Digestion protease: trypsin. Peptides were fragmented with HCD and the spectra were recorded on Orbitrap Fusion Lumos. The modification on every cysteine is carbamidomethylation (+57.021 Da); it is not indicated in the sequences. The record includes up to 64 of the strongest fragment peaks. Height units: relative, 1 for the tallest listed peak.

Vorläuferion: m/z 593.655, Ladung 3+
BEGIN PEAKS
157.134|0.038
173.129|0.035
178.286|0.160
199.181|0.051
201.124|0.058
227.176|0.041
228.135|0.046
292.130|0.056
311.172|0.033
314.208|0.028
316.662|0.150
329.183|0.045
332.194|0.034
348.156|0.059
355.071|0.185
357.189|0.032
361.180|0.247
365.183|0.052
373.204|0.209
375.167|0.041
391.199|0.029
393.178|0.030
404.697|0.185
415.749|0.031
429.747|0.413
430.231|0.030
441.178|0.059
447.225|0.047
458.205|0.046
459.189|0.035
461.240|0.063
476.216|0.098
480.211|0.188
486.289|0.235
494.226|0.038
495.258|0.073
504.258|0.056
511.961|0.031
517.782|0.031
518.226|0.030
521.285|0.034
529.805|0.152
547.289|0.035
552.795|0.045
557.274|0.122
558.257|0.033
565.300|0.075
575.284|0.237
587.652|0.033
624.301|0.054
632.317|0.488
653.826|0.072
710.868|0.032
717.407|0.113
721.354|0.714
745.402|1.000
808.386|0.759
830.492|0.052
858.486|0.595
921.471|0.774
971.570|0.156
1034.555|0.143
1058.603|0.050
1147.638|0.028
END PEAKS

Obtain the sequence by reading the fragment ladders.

The precursor ion (m/z 593.655, charge 3+) has a neutral mass of 1777.943 Da.

Starting from water plus a proton (19.018), the y series reads from the C-terminus:
y ion 332.194: +313.176 = a gap, not read here
y ion 495.258: +163.064 = Y
y ion 624.301: +129.043 = E
y ion 721.354: +97.053 = P
y ion 808.386: +87.032 = S
y ion 921.471: +113.085 = L/I
y ion 1034.555: +113.084 = L/I
y ion 1147.638: +113.083 = L/I
From the last y ion to the whole peptide (MH+): 631.31 = a gap, not read here

b ladder, read from the N-terminal end, beginning with a proton (1.007):
b ion 357.189: +356.182 = a gap, not read here
b ion 504.258: +147.069 = F
b ion 632.317: +128.059 = Q
b ion 745.402: +113.085 = L/I
b ion 858.486: +113.084 = L/I
b ion 971.570: +113.084 = L/I
b ion 1058.603: +87.033 = S

Together the steps give (356.182 Da)FQLLLSPEY(313.176 Da), with each open stretch written as its mass. I and L are not distinguished.

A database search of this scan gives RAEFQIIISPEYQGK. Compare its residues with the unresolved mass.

RAE accounts for the 356.182 gap (calc. 356.181).
QGK accounts for the 313.176 gap (calc. 313.175).
Total: 1777.936 Da calculated, 1777.943 Da from the precursor.

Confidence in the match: 99%
Interpreted peaks: 173.129 internal-IS-CO | 199.181 internal-II-CO | 201.124 internal-IS | 227.176 internal-II | 292.130 internal-YQ | 314.208 internal-IIS | 316.662 b5^2 | 332.194 y3 | 348.156 internal-AEF | 357.189 b3 | 361.180 y6^2 | 373.204 b6^2 | 404.697 y7^2 | 429.747 b7^2 | 461.240 y8^2 | 476.216 internal-AEFQ | 486.289 b8^2 | 495.258 y4 | 504.258 b4 | 517.782 y9^2 | 518.226 internal-PEYQ | 529.805 b9^2 | 587.652 parent-H2O^3 | 624.301 y5 | 632.317 b5 | 717.407 a6 | 721.354 y6 | 745.402 b6 | 808.386 y7 | 830.492 a7 | 858.486 b7 | 921.471 y8 | 971.570 b8 | 1034.555 y9 | 1058.603 b9 | 1147.638 y10